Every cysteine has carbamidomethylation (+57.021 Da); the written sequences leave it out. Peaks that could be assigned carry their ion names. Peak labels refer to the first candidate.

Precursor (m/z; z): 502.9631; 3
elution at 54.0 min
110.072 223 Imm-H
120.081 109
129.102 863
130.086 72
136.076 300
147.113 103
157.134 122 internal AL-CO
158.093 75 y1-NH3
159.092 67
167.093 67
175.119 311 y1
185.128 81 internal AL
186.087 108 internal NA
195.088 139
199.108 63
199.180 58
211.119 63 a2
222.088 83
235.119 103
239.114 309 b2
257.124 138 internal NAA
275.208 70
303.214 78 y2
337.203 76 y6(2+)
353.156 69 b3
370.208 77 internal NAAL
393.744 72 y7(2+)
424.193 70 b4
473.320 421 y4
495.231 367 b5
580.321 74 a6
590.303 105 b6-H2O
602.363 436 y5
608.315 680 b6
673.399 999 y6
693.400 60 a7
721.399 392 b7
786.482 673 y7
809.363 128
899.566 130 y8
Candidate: THNAALILAEGLKR
Confidence: 0.99
Other candidates: n/a
Elemental formula: C66H115N21O19
Theoretical neutral mass: 1505.8678 Da
Error: -0.2 ppm
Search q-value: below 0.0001
Order not fixed by the main ion series: T1-H2, G11-L12

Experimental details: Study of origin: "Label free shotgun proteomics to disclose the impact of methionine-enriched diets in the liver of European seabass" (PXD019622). The sample comes from Dicentrarchus labrax. Recorded for this sample: material: liver; time: 85 days of feeding. Protease: trypsin. Instrument for these spectra: Q Exactive.